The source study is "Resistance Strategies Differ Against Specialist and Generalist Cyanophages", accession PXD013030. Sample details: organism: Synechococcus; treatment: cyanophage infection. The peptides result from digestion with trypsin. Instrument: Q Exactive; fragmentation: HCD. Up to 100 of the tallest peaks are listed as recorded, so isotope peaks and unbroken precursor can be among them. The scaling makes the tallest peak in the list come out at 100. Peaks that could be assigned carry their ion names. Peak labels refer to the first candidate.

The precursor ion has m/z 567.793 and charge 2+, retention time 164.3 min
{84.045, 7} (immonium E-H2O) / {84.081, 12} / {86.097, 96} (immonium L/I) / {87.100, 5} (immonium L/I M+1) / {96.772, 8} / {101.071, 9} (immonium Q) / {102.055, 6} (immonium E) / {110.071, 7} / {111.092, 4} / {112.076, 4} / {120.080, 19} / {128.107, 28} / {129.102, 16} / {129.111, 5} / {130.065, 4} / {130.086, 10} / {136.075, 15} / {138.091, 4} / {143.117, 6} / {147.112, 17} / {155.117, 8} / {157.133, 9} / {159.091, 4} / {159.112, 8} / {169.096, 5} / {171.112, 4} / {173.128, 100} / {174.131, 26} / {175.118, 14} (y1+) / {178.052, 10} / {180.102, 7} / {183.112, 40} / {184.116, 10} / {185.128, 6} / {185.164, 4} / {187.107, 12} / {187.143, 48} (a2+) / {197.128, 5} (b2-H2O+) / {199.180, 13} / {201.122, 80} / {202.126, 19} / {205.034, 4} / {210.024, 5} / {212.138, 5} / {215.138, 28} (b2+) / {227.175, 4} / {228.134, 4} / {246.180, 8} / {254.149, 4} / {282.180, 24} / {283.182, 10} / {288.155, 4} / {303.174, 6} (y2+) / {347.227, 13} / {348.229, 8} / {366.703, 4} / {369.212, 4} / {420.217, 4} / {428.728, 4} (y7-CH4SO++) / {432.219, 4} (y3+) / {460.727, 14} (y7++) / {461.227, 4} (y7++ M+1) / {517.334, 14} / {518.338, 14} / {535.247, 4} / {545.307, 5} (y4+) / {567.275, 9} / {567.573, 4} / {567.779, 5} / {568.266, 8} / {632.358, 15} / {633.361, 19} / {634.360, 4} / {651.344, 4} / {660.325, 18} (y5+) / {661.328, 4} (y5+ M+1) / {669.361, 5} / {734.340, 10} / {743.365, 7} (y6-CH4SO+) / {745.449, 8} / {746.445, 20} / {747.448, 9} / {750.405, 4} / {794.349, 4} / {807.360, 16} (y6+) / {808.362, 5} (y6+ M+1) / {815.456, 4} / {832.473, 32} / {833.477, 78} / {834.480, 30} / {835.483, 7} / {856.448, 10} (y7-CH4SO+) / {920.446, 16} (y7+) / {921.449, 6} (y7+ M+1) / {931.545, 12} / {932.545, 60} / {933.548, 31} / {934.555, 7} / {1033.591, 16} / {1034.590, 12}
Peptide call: TLLM(ox)DLEQR, confident
Modified residues: oxidation on M4 | Molecular formula: C47H83N13O17S | Monoisotopic mass: 1133.5751 Da | Explained intensity: 24% | Backbone bonds with an ion: 7 of 8 | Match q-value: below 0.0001 | Neutral mass: 1133.571 Da | Order not shown by the fragments: T1-L2